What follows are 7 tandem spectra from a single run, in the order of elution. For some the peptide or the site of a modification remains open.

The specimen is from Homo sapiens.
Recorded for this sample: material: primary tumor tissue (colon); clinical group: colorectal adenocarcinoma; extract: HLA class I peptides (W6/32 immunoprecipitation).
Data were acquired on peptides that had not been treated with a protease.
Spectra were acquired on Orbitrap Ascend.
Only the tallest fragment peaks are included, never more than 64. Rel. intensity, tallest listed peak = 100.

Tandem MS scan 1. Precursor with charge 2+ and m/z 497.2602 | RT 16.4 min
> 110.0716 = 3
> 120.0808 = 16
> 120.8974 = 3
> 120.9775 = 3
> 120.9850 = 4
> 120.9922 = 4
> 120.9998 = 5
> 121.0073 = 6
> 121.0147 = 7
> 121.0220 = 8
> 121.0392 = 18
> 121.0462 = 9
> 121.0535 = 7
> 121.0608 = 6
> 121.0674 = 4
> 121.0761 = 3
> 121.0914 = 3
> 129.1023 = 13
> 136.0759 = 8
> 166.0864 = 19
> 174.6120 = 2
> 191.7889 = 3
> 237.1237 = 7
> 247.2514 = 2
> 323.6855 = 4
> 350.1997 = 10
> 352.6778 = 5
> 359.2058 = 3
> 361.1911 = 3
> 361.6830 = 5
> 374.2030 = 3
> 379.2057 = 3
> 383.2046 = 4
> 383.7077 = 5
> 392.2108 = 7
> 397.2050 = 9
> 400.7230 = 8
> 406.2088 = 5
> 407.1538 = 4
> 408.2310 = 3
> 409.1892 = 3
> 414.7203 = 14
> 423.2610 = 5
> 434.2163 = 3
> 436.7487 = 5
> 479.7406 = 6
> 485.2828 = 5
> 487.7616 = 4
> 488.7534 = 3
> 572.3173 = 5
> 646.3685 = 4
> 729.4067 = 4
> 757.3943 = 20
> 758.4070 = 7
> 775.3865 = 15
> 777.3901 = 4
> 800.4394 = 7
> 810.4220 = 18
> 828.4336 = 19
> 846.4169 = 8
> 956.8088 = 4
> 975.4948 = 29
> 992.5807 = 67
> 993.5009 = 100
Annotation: b7 = 757.39 | y1 = 166.09 | b8 = 828.43 | b8-18 = 810.42 | immonium F = 120.08 | b8^2 = 414.72 | y2 = 237.12 | a8 = 800.44 | b8-17^2 = 406.21 | b4 = 485.28 | b5 = 572.32 | b7^2 = 379.21
Proposed peptide: EKRASGQAF
ID confidence: 0.70

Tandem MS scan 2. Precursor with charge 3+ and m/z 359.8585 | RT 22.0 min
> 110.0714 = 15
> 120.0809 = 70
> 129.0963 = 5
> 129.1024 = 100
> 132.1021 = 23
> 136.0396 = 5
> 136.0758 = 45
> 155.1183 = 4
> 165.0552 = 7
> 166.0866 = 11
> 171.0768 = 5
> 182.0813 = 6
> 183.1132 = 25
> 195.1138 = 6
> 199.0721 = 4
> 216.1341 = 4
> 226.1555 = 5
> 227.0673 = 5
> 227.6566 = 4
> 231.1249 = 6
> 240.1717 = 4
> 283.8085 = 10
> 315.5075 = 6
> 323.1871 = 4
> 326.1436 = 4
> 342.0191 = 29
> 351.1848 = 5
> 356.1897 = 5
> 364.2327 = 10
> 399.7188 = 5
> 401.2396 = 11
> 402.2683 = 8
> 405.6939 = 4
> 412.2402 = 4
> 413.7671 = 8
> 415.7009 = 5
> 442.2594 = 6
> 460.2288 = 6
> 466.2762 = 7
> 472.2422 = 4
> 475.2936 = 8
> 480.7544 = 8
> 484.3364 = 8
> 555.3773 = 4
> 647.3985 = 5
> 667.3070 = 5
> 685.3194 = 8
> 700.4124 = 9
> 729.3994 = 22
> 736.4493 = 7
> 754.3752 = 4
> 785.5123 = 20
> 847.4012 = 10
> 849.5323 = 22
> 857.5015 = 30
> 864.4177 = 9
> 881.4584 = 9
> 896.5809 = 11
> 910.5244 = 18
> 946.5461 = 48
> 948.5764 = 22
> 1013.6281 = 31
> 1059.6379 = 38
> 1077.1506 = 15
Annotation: no assignments
Proposed peptide: no confident match

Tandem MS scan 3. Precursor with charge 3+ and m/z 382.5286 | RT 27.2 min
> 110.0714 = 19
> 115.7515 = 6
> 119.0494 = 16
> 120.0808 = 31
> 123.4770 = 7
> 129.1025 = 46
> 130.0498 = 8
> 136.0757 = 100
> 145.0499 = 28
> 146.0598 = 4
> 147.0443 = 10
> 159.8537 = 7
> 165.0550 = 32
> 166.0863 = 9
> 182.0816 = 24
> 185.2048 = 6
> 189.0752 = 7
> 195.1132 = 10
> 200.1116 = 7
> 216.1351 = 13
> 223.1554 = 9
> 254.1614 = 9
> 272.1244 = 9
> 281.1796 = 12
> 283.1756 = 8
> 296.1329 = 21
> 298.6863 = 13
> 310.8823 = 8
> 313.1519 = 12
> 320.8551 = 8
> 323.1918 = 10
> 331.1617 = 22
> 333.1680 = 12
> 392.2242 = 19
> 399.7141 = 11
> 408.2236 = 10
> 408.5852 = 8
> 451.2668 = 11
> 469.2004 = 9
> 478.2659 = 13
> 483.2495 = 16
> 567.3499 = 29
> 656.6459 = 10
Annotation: no assignments
Proposed peptide: unknown

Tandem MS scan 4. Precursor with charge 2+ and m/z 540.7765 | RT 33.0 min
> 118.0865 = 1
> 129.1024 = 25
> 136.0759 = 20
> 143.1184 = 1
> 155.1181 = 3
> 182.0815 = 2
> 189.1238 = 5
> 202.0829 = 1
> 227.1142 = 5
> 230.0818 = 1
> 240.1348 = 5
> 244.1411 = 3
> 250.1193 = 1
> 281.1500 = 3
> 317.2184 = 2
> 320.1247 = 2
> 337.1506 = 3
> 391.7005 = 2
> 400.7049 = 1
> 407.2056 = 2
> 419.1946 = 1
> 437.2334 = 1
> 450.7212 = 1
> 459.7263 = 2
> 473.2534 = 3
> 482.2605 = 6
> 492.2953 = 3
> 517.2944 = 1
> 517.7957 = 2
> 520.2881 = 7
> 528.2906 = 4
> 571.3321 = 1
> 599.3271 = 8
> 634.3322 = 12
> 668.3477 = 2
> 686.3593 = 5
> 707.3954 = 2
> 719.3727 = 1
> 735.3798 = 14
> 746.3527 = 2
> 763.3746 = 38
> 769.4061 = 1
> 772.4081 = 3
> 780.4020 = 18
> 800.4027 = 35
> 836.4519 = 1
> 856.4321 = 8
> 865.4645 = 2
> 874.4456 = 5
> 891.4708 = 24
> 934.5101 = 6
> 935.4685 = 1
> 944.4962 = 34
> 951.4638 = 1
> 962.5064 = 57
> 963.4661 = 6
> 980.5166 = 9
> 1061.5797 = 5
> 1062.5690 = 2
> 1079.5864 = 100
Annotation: b9 = 800.40 | immonium Y = 136.08 | b7 = 599.33 | b10 = 963.47 | b8 = 686.36 | b6 = 528.29 | y2 = 281.15 | a9 = 772.41 | b9-18^2 = 391.70 | b8-18 = 668.35 | a10 = 935.47 | b9^2 = 400.70 | y1 = 118.09 | a7 = 571.33
Proposed peptide: AARSAAASNYV
ID confidence: 0.95
Elemental formula: C45H73N15O16 | Monoisotopic mass: 1079.5360 Da | Organism: Homo sapiens | Order not shown by the fragments: A1-A6
Another precursor seems to contribute: SRYLNEKAV [z=2] - y2 = 189.12 | b2 = 244.14 | y3 = 317.22 | b3 = 407.21 | b4 = 520.29 | b5 = 634.33 | b6 = 763.37 | y7 = 836.45 | b7 = 891.47 | b8 = 962.51

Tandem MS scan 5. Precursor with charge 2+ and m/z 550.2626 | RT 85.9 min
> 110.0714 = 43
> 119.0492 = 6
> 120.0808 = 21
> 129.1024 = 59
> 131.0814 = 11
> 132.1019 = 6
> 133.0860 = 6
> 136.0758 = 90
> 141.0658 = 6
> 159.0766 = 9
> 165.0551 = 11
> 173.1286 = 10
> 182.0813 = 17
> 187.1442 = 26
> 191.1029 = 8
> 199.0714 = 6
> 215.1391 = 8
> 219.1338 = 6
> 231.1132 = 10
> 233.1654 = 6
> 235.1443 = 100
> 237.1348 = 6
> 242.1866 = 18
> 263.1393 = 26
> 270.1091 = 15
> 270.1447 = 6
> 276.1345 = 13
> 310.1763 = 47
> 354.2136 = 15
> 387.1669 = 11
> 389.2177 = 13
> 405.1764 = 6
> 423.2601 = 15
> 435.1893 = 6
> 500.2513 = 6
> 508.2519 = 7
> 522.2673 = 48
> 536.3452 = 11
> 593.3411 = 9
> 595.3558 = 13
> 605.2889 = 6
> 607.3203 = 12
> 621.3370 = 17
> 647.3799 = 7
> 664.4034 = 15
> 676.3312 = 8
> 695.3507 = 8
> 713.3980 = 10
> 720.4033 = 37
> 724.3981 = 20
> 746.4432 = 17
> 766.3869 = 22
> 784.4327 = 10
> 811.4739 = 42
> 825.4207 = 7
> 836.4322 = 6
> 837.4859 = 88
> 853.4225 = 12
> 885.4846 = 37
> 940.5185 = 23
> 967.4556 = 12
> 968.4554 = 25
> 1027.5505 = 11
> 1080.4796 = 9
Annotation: no assignments
Proposed peptide: no confident match
Part of the spectrum fits: ASEFQILKY [z=2] - b2 = 159.08 | y1 = 182.08 | y2 = 310.18 | y3 = 423.26 | b4 = 435.19 | y4 = 536.35 | y5 = 664.40 | b6 = 676.33 | y6 = 811.47 | y7 = 940.52 | y8 = 1027.55

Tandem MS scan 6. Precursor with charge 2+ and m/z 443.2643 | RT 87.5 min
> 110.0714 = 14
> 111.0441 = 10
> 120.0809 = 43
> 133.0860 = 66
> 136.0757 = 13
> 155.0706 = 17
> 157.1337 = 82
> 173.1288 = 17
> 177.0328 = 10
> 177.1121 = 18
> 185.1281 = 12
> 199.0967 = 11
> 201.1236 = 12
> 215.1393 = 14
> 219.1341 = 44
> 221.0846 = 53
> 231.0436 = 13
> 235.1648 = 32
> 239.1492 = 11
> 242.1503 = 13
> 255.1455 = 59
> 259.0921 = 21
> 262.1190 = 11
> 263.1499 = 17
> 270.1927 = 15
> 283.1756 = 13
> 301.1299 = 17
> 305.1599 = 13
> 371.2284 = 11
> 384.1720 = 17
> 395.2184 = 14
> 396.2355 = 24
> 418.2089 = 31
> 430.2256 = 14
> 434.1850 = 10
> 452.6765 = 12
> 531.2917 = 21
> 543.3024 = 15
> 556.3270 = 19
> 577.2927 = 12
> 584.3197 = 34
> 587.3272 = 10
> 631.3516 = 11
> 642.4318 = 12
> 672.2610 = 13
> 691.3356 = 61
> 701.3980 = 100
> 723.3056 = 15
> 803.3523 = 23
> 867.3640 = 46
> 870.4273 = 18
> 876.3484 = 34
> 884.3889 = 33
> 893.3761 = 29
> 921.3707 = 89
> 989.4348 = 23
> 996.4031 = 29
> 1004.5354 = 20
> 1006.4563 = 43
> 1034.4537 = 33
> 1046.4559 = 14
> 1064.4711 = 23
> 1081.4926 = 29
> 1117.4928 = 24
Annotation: y6 = 701.40 | a2 = 157.13 | y2 = 255.15 | y3 = 418.21 | y4 = 531.29 | immonium H = 110.07 | immonium Y = 136.08 | b3 = 242.15 | b2 = 185.13
Proposed peptide: ALGLLYHV
ID confidence: 0.90
Elemental formula: C43H68N10O10 | Monoisotopic mass: 884.5120 Da | Organism: Homo sapiens | Order not shown by the fragments: A1-L2, H7-V8

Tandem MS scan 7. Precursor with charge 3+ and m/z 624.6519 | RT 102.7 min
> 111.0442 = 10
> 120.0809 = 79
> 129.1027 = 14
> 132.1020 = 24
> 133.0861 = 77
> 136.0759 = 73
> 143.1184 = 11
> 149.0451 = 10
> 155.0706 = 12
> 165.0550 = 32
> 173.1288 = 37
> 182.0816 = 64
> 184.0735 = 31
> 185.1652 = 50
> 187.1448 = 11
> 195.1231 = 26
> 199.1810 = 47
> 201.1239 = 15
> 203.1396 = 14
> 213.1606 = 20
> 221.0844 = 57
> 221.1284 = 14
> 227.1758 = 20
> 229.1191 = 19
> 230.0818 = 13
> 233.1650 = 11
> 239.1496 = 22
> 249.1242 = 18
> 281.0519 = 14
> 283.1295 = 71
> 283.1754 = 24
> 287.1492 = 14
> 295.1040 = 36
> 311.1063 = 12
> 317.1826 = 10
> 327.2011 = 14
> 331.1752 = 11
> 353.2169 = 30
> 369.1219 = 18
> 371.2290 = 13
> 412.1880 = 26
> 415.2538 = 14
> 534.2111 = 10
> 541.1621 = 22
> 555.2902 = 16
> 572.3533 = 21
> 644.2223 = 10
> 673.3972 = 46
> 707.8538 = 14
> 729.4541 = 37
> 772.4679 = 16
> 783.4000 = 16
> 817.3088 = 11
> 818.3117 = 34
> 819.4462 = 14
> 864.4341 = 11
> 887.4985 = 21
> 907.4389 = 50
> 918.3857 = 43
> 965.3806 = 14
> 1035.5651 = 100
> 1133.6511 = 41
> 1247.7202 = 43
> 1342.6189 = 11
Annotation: no assignments
Proposed peptide: not identified